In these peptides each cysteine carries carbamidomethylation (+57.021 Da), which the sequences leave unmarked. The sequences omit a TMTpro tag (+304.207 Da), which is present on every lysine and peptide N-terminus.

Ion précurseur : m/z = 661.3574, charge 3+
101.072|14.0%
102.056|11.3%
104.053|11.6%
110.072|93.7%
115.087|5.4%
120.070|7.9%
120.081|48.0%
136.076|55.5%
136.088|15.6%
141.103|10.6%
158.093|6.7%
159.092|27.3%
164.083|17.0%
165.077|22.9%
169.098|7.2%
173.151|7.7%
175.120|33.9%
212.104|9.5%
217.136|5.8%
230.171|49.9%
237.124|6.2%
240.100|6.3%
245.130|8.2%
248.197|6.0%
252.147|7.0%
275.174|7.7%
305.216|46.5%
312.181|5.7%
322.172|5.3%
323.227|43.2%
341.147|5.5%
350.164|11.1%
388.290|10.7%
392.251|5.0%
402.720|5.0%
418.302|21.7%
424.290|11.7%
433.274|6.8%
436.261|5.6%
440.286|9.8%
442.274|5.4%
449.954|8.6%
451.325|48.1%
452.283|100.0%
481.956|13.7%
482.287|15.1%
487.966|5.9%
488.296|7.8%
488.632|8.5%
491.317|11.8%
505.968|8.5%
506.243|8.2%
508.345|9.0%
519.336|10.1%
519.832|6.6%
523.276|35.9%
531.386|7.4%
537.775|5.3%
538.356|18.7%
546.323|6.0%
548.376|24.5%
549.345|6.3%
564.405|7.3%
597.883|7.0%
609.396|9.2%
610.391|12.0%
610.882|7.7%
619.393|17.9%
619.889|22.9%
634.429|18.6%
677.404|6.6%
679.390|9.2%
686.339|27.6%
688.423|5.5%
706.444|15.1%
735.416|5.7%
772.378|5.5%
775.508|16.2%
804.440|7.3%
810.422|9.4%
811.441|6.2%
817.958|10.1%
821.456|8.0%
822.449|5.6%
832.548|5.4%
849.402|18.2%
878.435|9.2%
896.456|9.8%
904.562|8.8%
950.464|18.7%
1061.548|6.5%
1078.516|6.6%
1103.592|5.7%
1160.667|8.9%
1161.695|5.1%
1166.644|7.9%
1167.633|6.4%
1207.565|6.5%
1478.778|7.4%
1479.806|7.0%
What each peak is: 101.072 Q immonium, 102.056 E immonium, 110.072 H immonium, 120.081 F immonium, 136.076 Y immonium, 158.093 y1-NH3, 175.120 y1, 305.216 cleaved tag, 312.181 y2, 424.290 a1, 452.283 b1, 506.243 y4-NH3, 523.276 y4, 549.345 b2, 634.429 a3, 686.339 y5, 775.508 b4, 849.402 y6, 904.562 b5, 950.464 y7, 1078.516 y8, 1207.565 y9
Sequence: FPLIEQTYYPNHR (prob. 99%)
PTMs: only the fixed ones; Chemical formula: C87[13C]7H137N21[15N]2O24; Monoisotopic mass: 1981.0382 Da; Explained intensity: 41%; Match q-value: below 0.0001; Protein: Synapsin-2 (Syn2, Q64332); Residues: 245-257; Measured neutral mass: 1981.050 Da; Residues the ladder does not order: P10-N11

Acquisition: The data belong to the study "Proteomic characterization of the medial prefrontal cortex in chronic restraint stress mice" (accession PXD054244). The material is from Mus musculus. The sample: material: medial prefrontal cortex. The peptides come from proteins digested with trypsin. Instrument for these spectra: Orbitrap Fusion Lumos.